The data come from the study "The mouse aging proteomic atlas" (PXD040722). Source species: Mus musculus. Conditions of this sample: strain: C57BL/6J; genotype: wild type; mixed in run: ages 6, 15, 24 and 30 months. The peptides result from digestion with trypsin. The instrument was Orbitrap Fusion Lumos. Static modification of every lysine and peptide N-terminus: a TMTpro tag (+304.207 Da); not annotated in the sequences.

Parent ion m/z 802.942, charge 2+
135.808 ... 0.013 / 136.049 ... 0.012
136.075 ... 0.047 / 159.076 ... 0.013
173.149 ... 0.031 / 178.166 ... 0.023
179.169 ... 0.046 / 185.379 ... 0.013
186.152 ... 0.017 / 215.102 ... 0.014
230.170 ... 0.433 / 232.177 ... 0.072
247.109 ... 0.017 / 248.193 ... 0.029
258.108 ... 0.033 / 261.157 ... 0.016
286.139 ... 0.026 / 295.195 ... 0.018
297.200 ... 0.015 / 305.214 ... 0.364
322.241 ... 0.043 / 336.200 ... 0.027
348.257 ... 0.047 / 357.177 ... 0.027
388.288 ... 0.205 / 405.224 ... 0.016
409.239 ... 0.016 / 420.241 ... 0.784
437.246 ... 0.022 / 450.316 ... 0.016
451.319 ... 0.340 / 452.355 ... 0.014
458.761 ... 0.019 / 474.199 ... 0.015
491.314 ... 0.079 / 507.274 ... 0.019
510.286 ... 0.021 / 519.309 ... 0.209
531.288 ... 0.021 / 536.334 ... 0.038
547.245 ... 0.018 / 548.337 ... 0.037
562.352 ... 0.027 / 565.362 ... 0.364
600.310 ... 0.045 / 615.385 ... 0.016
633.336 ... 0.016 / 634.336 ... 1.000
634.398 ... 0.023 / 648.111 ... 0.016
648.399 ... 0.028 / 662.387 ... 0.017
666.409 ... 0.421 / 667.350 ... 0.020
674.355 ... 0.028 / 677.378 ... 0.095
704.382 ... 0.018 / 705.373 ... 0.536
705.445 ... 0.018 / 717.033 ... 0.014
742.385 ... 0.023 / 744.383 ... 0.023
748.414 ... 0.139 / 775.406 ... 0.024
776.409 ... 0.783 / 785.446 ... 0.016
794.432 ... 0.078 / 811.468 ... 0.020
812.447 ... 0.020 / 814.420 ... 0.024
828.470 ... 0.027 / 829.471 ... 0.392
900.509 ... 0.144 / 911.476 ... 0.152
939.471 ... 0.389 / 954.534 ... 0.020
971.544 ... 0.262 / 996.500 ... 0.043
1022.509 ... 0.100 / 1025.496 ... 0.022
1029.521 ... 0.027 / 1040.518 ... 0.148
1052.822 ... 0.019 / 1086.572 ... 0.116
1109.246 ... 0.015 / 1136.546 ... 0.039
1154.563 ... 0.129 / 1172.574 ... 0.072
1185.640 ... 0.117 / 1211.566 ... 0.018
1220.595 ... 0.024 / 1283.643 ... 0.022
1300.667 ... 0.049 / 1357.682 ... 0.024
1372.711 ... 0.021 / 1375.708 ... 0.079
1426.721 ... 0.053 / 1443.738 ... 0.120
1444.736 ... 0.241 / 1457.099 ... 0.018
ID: DVDAAYTNK - secure, 99%
Calculated mass: 1603.8703 Da | Intensity explained: 74% | Source protein: Keratin, type II cytoskeletal 7 (Krt7, Q9DCV7) | Species: Mus musculus
Ions assigned:
- 634.336: b3
- 420.241: b1
- 776.409: b5
- 705.373: b4
- 666.409: y3
- 829.471: y4
- 939.471: b6
- 565.362: y2
- 305.214: whole tag
- 451.319: y1
- 971.544: y6
- 519.309: b2
- 911.476: a6
- 1040.518: b7
- 900.509: y5
- 748.414: a5
- 1154.563: b8
- 1185.640: y8
- 1086.572: y7
- 1022.509: b7-H2O
- 677.378: a4
- 491.314: a2
- 794.432: prec-NH3^2
- 136.075: imm Y
- 1136.546: b8-H2O
- 548.337: y2-NH3
- 258.108: internal DAA
- 648.399: y3-H2O
- 357.177: internal VDAA
- 286.139: internal VDA
- 812.447: y4-NH3
- 811.468: y4-H2O
- 215.102: internal VD